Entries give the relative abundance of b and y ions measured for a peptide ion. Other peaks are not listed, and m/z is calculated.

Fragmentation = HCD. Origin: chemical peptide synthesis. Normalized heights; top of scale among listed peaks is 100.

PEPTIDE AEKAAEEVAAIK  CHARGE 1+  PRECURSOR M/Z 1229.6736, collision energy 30
329.182; 5.61 = b3
331.234; 5.05 = y3
400.219; 30.52 = b4
402.271; 16.09 = y4
471.256; 30.30 = b5
501.340; 26.76 = y5
600.299; 23.71 = b6
630.382; 23.16 = y6
729.341; 31.71 = b7
759.425; 16.11 = y7
828.410; 63.77 = b8
830.462; 14.14 = y8
899.447; 59.03 = b9
901.499; 9.80 = y9
970.484; 100.00 = b10
1029.594; 12.43 = y10
1083.568; 70.80 = b11

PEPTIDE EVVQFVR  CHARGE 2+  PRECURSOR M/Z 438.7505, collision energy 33
175.119; 39.72 = y1
229.118; 25.81 = b2
274.187; 17.54 = y2
275.161; 2.35 = y4++
324.695; 8.20 = y5++
374.229; 0.91 = y6++
421.256; 78.71 = y3
549.314; 100.00 = y4
648.383; 88.33 = y5
747.451; 4.24 = y6

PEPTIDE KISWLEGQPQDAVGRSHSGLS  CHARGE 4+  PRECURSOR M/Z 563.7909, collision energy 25
106.050; 6.98 = y1
110.071; 0.55 = imm H
219.134; 4.43 = y2
242.186; 2.67 = b2
329.218; 1.60 = b3
363.187; 0.66 = y4
379.216; 2.38 = b6++
407.727; 2.74 = b7++
437.553; 35.13 = y13+++
471.756; 4.92 = b8++
485.757; 0.80 = y10++
499.246; 0.83 = y15+++
515.298; 6.34 = b4
543.270; 4.57 = y11++
579.955; 0.95 = y17+++
607.300; 3.04 = y12++
628.382; 12.19 = b5
655.826; 100.00 = y13++
719.855; 1.30 = y14++
748.366; 11.37 = y15++
757.424; 13.12 = b6
812.887; 3.77 = y16++
814.446; 5.41 = b7
942.504; 6.96 = b8
1085.533; 0.99 = y11

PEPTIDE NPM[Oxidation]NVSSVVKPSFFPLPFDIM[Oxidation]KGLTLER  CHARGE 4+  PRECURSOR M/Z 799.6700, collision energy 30
175.119; 38.09 = y1
212.103; 27.05 = b2
304.162; 6.94 = y2
359.138; 14.43 = b3
473.181; 11.68 = b4
482.268; 10.03 = y8++
518.293; 9.76 = y4
536.776; 7.09 = b10++
538.810; 17.07 = y9++
549.304; 11.77 = y14+++
572.250; 33.52 = b5
596.324; 8.27 = y10++
598.327; 9.67 = y15+++
669.858; 12.72 = y11++
688.399; 45.09 = y6
708.711; 39.16 = y18+++
718.384; 88.23 = y12++
751.410; 38.31 = y19+++
774.926; 15.55 = y13++
784.433; 59.91 = y20+++
816.494; 11.13 = y7
817.455; 8.76 = y21+++
823.453; 100.00 = y14++
845.382; 19.81 = b8
875.477; 44.78 = y23+++
896.987; 30.40 = y15++
929.482; 12.19 = b17++
944.451; 36.74 = b9
946.514; 28.59 = y25+++
963.529; 19.13 = y8
995.526; 14.47 = y26+++
1014.037; 21.11 = y17++
1062.564; 68.31 = y18++
1435.761; 15.09 = y12

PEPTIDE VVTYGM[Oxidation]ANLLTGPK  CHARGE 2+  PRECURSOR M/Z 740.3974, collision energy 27
147.113; 0.47 = y1
199.144; 51.17 = b2
244.166; 4.10 = y2
300.192; 37.38 = b3
301.187; 17.99 = y3
402.235; 16.75 = y4
463.255; 2.06 = b4
480.763; 3.59 = y9++
509.273; 11.76 = y10++
515.319; 10.41 = y5
520.277; 2.98 = b5
590.805; 33.86 = y11++
628.403; 6.94 = y6
641.329; 74.17 = y12++
667.312; 2.68 = b6
690.863; 8.96 = y13++
738.349; 1.81 = b7
742.446; 19.97 = y7
813.483; 31.47 = y8
852.392; 0.54 = b8
960.518; 19.57 = y9
965.476; 2.19 = b9
1017.540; 100.00 = y10
1078.560; 0.69 = b10
1179.608; 0.58 = b11
1180.603; 36.40 = y11
1281.651; 45.56 = y12
1380.719; 0.68 = y13

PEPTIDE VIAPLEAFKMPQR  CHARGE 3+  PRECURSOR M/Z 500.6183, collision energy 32
175.119; 37.08 = y1
213.160; 44.31 = b2
284.197; 6.40 = b3
400.230; 27.71 = y3
439.239; 3.85 = y7++
503.761; 15.72 = y8++
531.271; 30.96 = y4
560.303; 15.21 = y9++
608.829; 100.00 = y10++
659.366; 30.88 = y5
700.890; 9.08 = y12++
806.434; 33.45 = y6
877.471; 33.98 = y7
1006.514; 30.15 = y8
1119.598; 19.71 = y9

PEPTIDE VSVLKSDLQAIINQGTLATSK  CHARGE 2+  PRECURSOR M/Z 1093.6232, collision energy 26
234.145; 16.76 = y2
286.176; 23.02 = b3
335.193; 34.64 = y3
399.260; 37.62 = b4
406.230; 32.91 = y4
519.314; 16.03 = y5
527.355; 16.26 = b5
614.387; 23.86 = b6
620.361; 8.75 = y6
677.383; 31.62 = y7
729.414; 37.30 = b7
729.420; 37.30 = y14++
805.441; 14.81 = y8
842.498; 31.23 = b8
894.497; 30.49 = y17++
919.484; 75.44 = y9
951.039; 32.28 = y18++
970.557; 39.65 = b9
977.054; 7.64 = b19++
1032.568; 100.00 = y10
1041.594; 44.02 = b10
1044.089; 8.23 = y20++
1145.652; 47.27 = y11
1154.678; 55.32 = b11
1216.690; 58.06 = y12
1267.762; 34.45 = b12
1344.748; 40.50 = y13
1457.832; 20.48 = y14
1572.859; 17.36 = y15
1659.891; 55.03 = y16

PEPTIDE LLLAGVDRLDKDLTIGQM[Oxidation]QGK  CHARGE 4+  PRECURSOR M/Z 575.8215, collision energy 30
147.113; 2.03 = y1
204.134; 4.02 = y2
227.175; 47.41 = b2
332.193; 3.00 = y3
332.658; 0.70 = y6++
340.259; 5.13 = b3
389.200; 2.03 = y7++
411.297; 1.22 = b4
439.724; 1.42 = y8++
479.228; 3.11 = y4
496.266; 1.23 = y9++
540.291; 1.04 = y14+++
607.287; 2.85 = y5
611.656; 0.71 = y16+++
617.827; 1.85 = y11++
630.663; 12.11 = y17+++
654.342; 34.18 = y18+++
664.308; 33.06 = y6
692.037; 100.00 = y19+++
729.732; 17.72 = y20+++
762.443; 1.03 = b14++
777.392; 14.37 = y7
809.933; 1.48 = y14++
867.446; 1.73 = y15++
878.440; 10.74 = y8
945.491; 8.03 = y17++
981.010; 8.01 = y18++
991.524; 2.36 = y9
1037.552; 0.84 = y19++
1106.551; 1.32 = y10

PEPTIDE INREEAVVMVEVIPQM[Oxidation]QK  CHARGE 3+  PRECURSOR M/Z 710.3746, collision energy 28
147.113; 3.71 = y1
228.134; 1.15 = b2
324.163; 9.52 = y5++
380.705; 4.36 = y6++
406.717; 4.30 = b7++
422.207; 5.28 = y3
456.251; 13.09 = b8++
521.771; 19.62 = b9++
550.265; 1.26 = y4
571.305; 16.24 = b10++
635.827; 20.39 = b11++
647.318; 100.00 = y5
713.358; 5.32 = b6
760.402; 24.28 = y6
812.426; 22.42 = b7
859.471; 19.36 = y7
911.495; 35.11 = b8
988.513; 13.40 = y8
1042.535; 27.88 = b9
1087.582; 4.91 = y9
1141.603; 6.23 = b10
1218.622; 1.42 = y10
1270.646; 11.49 = b11
1369.714; 7.28 = b12